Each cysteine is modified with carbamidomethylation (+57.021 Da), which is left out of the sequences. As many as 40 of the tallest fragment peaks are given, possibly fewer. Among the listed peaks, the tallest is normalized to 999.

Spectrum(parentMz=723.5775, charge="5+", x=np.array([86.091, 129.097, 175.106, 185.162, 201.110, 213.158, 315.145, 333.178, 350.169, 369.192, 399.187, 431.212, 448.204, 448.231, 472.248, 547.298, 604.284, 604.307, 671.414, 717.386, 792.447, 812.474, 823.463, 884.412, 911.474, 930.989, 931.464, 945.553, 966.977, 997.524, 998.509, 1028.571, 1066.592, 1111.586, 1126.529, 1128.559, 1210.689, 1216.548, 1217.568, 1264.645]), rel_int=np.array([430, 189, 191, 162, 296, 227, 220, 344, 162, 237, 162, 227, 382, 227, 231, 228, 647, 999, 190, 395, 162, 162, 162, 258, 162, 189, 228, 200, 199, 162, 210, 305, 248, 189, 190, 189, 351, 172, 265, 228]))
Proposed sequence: VLSAEALKPGMLLTGTVSSLEDHGYLVDIGVDGTR
Reliability: weak
Precursor neutral mass: 3612.851 Da
Marked peaks: {"604.31": "y6", "717.39": "y7", "1264.65": "y12", "966.98": "y18++", "213.16": "b2", "812.47": "b8", "1210.69": "b12", "185.16": "a2"}

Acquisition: Source species: Homo sapiens. The sample: strain: 201B7 induced pluripotent stem cell line (passage 32); material: cell lysate tryptic digest. Digestion was done with trypsin. Run on TripleTOF 5600.